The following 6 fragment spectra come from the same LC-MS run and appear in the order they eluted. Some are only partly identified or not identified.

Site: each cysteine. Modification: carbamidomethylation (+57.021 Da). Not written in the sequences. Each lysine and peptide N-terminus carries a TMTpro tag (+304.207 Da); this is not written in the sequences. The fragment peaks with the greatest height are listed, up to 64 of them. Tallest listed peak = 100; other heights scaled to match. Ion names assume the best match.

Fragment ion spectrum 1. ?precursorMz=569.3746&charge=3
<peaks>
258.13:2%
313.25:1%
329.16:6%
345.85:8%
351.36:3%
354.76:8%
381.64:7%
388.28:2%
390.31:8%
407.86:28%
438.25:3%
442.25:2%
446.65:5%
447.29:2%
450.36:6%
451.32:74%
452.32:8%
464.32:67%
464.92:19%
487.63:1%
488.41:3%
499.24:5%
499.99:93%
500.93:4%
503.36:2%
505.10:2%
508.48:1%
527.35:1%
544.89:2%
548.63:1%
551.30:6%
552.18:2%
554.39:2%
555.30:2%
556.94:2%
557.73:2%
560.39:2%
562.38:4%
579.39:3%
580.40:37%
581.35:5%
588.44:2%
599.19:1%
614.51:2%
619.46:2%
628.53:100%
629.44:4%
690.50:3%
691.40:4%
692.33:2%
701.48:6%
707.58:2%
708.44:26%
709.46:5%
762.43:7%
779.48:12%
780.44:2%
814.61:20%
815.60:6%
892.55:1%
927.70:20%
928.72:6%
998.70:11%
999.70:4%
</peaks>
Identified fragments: 451.32 -> y1, 580.40 -> y2, 708.44 -> y3, 354.76 -> y3++, 779.48 -> y4, 390.31 -> y4++, 892.55 -> y5, 588.44 -> b3, 701.48 -> b4, 814.61 -> b5, 407.86 -> b5++, 927.70 -> b6, 464.32 -> b6++, 998.70 -> b7, 499.99 -> b7++, 628.53 -> b9++, 562.38 -> y2-H2O, 690.50 -> y3-H2O, 691.40 -> y3-NH3, 762.43 -> y4-NH3, 452.32 -> y1 isotope, 581.35 -> y2 isotope, 692.33 -> y3-NH3 isotope, 709.46 -> y3 isotope, 780.44 -> y4 isotope, 815.60 -> b5 isotope, 928.72 -> b6 isotope, 999.70 -> b7 isotope
Matches:
#1 ALVLLIAQEK (0.99)
Source protein: Glutathione synthetase (GSS, P48637); Taxon: Homo sapiens; Order taken from the database: A1-V3

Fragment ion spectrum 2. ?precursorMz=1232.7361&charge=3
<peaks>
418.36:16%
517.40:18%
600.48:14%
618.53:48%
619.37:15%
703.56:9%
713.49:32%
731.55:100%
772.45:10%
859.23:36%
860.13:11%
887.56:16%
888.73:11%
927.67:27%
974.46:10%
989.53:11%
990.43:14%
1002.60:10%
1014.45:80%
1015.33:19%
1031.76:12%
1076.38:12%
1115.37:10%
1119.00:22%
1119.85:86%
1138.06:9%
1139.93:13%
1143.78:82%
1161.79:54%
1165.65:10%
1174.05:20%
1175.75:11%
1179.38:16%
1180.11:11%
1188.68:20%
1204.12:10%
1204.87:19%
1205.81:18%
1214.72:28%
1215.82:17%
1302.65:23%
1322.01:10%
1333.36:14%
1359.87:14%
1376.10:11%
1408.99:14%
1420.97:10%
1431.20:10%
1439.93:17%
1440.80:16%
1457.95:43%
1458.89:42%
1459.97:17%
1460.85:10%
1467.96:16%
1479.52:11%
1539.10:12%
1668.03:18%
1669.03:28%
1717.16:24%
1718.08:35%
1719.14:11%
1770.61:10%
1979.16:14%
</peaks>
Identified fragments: 618.53 -> y6++, 1717.16 -> y11, 859.23 -> y11++, 1014.45 -> y14++, 1119.85 -> y16++, 887.56 -> b5, 974.46 -> b6, 1031.76 -> b7, 1457.95 -> b11, 1668.03 -> b13, 1979.16 -> b16, 990.43 -> b16++, 1174.05 -> b20++, 1539.10 -> b24++, 1439.93 -> b11-H2O, 888.73 -> b5 isotope, 1440.80 -> b11-H2O isotope, 1458.89 -> b11 isotope
Matches:
#1 NLLEISGPETVPLPN[+0.9840]VPSIALPSKPAK with an M+1 precursor (0.55)
#2 NLLEISGPETVPLPNVPSIALPSKPAK with an M+2 precursor (0.15)
#3 N[+0.9840]LLEISGPETVPLPNVPSIALPSKPAK with an M+1 precursor (0.15)
Source protein: Charged multivesicular body protein 4b (CHMP4B, Q9H444); Taxon: Homo sapiens

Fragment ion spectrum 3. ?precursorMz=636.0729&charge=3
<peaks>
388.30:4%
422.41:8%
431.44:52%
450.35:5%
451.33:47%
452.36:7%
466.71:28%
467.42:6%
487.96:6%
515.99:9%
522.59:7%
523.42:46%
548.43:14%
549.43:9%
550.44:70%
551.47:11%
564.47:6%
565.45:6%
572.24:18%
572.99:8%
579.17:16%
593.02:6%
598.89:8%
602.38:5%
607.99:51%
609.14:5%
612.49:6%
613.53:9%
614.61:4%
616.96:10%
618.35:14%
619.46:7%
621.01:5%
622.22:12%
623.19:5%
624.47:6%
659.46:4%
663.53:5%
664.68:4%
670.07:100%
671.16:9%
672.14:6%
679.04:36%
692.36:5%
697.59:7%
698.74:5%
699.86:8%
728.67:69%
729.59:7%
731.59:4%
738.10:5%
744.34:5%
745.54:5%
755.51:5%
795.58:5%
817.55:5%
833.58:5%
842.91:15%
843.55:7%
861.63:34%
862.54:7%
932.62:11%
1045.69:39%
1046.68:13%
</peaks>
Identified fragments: 451.33 -> y1, 550.44 -> y2, 663.53 -> y3, 861.63 -> y5, 431.44 -> y5++, 487.96 -> y6++, 833.58 -> b5, 932.62 -> b6, 466.71 -> b6++, 1045.69 -> b7, 523.42 -> b7++, 572.24 -> b8++, 679.04 -> b10++, 728.67 -> b11++, 613.53 -> b9-H2O++, 670.07 -> b10-H2O++, 452.36 -> y1 isotope, 551.47 -> y2 isotope, 862.54 -> y5 isotope, 1046.68 -> b7 isotope
Matches:
#1 LINMGVIPTLVK (0.99)
Source protein: Rap1 GTPase-GDP dissociation stimulator 1 (RAP1GDS1, P52306); Taxon: Homo sapiens; Order taken from the database: L1-G5

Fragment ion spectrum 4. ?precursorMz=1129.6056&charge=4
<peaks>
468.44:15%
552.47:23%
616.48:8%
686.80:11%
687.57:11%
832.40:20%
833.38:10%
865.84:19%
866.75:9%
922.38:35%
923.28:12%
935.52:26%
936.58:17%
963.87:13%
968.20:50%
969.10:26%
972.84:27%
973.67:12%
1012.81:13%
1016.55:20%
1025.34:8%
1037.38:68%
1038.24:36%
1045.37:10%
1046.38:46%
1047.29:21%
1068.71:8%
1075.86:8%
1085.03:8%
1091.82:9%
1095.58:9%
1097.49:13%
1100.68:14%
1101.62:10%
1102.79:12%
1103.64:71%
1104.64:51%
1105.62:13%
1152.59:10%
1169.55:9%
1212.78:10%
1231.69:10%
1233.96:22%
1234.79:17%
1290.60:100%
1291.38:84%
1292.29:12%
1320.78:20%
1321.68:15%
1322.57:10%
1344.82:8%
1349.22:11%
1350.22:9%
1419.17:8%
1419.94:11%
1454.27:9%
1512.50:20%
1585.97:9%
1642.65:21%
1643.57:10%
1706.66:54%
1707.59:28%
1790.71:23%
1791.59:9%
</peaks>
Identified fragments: 935.52 -> y6, 468.44 -> y6++, 1103.64 -> y8, 552.47 -> y8++, 1231.69 -> y9, 616.48 -> y9++, 1344.82 -> y10, 968.20 -> y15++, 687.57 -> b7++, 922.38 -> b11++, 1046.38 -> b13++, 1152.59 -> b15++, 1290.60 -> b17++, 1419.17 -> b19++, 1512.50 -> b21++, 1585.97 -> b22++, 1642.65 -> b23++, 1706.66 -> b24++, 1790.71 -> b26++, 936.58 -> y6 isotope, 1104.64 -> y8 isotope
Matches:
#1 KLGSN[+0.9840]TYPFLLTFPDYLPCSVM[+15.9949]LQPAPQDSGK with an M+1 precursor (0.90)
Source protein: S-arrestin (SAG, P10523); Taxon: Homo sapiens; Order taken from the database: K1-Y7, P8-L11, T12-F13, P14-D15, Y16-L17, P18-C19, S20-V21, P25-A26, P27-K32

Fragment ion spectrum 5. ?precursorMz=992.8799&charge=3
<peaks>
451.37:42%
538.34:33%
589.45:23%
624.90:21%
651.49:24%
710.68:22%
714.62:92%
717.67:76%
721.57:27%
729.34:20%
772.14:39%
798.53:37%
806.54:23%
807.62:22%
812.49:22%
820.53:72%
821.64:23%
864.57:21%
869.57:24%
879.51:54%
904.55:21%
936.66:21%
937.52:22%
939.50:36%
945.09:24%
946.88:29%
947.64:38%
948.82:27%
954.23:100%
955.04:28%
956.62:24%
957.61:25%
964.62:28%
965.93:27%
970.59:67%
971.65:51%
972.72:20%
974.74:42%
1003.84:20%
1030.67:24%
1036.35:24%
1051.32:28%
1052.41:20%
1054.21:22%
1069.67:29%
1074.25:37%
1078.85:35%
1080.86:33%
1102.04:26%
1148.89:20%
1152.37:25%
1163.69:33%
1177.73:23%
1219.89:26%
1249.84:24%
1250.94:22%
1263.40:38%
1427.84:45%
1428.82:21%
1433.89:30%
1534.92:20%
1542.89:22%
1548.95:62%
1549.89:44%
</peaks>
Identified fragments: 451.37 -> y1, 538.34 -> y2, 651.49 -> y3, 798.53 -> y4, 869.57 -> y5, 970.59 -> y6, 1069.67 -> y7, 1427.84 -> y10, 714.62 -> y10++, 1542.89 -> y11, 772.14 -> y11++, 864.57 -> y13++, 1078.85 -> y17++, 820.53 -> b5, 1030.67 -> b7, 1177.73 -> b8, 1433.89 -> b11, 717.67 -> b11++, 1548.95 -> b12, 954.23 -> b15++, 1003.84 -> b16++, 1054.21 -> b17++, 1219.89 -> b20++, 1263.40 -> b21++, 964.62 -> y15-H2O++, 945.09 -> b15-H2O++, 1080.86 -> b18-H2O++, 821.64 -> b5 isotope, 971.65 -> y6 isotope, 1428.82 -> y10 isotope, 1549.89 -> b12 isotope
Matches:
#1 LVATMPLFANADPNFVTAM[+15.9949]LSK with an M+1 precursor (0.98)
Source protein: Potassium/sodium hyperpolarization-activated cyclic nucleotide-gated channel 1 (HCN1, O60741); Taxon: Homo sapiens; Order taken from the database: L1-M5, P6-L7, N10-A11, P13-F15

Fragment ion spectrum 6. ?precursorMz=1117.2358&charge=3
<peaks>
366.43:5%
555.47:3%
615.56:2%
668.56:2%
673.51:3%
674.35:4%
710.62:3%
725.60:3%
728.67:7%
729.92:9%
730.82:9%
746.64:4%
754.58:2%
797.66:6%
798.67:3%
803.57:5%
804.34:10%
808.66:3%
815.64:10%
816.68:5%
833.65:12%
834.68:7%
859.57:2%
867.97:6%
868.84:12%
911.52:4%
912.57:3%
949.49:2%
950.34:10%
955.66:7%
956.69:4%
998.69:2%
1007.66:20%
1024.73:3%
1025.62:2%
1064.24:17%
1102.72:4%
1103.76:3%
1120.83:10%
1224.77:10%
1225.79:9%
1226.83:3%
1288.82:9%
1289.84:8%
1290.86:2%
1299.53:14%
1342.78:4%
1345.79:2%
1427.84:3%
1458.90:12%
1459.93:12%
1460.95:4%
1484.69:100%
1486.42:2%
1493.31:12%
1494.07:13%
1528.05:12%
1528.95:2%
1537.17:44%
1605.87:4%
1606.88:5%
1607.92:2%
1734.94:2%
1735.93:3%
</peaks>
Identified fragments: 366.43 -> y3, 754.58 -> y7, 1224.77 -> y11, 808.66 -> b4, 955.66 -> b5, 1102.72 -> b6, 1288.82 -> b8, 1345.79 -> b9, 1458.90 -> b10, 729.92 -> b10++, 1605.87 -> b11, 1734.94 -> b12, 949.49 -> b13++, 956.69 -> b5 isotope, 1103.76 -> b6 isotope, 1225.79 -> y11 isotope, 1289.84 -> b8 isotope, 1459.93 -> b10 isotope, 1735.93 -> b12 isotope
Matches:
#1 LFDQFFGEGLFEYDLLPFLSSTISPY (0.90)
Source protein: Alpha-crystallin A chain (CRYAA, P02489); Taxon: Homo sapiens; Order taken from the database: L1-Q4, G7-E8, D14-L15, L16-L19, S20-I23, S24-Y26

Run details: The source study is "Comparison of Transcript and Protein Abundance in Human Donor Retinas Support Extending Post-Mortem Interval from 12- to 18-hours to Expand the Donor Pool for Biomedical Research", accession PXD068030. Derived from Homo sapiens. Experimental condition: material: retina (macular punch inferior to fovea); mixed in multiplex: post-mortem interval 12 h and 18 h, 7 donors; fraction: high pH fraction 40% acetonitrile. Digestion enzyme: trypsin. The mass spectrometer used was Orbitrap Eclipse, with CID as the fragmentation method. Fragment masses are of low resolution, good to about 0.5 m/z.